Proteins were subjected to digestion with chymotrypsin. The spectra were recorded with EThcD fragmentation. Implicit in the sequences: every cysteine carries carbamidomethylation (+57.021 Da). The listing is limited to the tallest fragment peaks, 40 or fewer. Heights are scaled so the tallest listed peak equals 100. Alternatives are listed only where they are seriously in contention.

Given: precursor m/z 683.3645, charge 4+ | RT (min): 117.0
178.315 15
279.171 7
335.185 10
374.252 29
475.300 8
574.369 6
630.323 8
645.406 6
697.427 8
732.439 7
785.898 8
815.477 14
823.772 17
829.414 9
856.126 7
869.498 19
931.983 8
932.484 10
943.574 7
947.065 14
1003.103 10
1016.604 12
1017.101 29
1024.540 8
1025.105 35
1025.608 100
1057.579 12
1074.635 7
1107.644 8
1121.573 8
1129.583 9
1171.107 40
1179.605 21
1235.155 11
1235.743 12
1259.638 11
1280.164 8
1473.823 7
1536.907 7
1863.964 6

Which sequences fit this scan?
RVTTVASHTSDSDVPSGVTEVVVKLF, probability 99%

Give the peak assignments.
1171.107 c23(2+), 374.252 c3, 1179.605 z23(2+), 869.498 c8, 823.772 c24(3+), 1057.579 c10, 1016.604 y9-NH3, 1259.638 c12, 1235.155 c24(2+), 932.484 z18(2+)+i, 829.414 c16(2+), 630.323 c12(2+), 931.983 z18(2+), 475.300 c4, 1121.573 c22(2+), 785.898 c15(2+), 1074.635 z10, 1473.823 z14+H, 732.439 c7, 279.171 y2, 645.406 c6, 1863.964 z18+H, 574.369 c5

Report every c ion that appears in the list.
c3, c4, c5, c6, c7, c8, c10, c12, c15, c16, c22, c23 and c24.

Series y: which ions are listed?
y2.

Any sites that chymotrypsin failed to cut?
1 left uncut: after L25.

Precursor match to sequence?
The computed m/z is 683.3632; the error is therefore +1.9 ppm.